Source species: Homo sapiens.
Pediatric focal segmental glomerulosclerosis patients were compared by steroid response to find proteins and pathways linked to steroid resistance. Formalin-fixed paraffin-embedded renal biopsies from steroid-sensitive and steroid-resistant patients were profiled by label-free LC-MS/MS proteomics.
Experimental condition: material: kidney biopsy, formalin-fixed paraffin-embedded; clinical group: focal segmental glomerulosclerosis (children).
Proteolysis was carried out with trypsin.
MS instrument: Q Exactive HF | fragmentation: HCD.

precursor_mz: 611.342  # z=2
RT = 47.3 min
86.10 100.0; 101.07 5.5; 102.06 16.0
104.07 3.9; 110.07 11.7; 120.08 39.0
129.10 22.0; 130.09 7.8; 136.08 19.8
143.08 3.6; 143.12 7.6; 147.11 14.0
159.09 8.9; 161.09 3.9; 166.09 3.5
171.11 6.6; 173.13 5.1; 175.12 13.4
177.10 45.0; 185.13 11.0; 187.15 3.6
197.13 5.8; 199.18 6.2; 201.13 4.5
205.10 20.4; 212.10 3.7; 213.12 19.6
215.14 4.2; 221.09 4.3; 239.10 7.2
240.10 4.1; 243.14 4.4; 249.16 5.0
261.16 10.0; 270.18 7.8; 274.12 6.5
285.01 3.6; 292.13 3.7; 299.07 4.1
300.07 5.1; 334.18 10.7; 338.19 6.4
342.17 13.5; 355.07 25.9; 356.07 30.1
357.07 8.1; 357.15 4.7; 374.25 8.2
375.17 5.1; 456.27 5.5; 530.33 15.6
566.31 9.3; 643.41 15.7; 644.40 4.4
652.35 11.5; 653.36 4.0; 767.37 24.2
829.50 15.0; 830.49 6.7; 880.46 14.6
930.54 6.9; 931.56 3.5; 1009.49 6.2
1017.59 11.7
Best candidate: GFSTWLK(fo)LNK
Probability: 0.90
Molecular formula: C58H88N14O15
Theoretical neutral mass: 1220.6554 Da
From protein: Moesin (MSN, P26038)
Position in protein: 54-63
Measured neutral mass: 1220.669 Da
Peak annotations:
86.10 → imm. L/I
120.08 → imm. F
129.10 → y1-18
130.09 → y1-17
147.11 → y1
159.09 → imm. W
177.10 → a2
205.10 → b2
261.16 → y2
270.18 → int LK(fo)
274.12 → b3-18
292.13 → b3
374.25 → y3
375.17 → b4-18
456.27 → int WLK(fo)
530.33 → y4
643.41 → y5
829.50 → y6
930.54 → y7
1017.59 → y8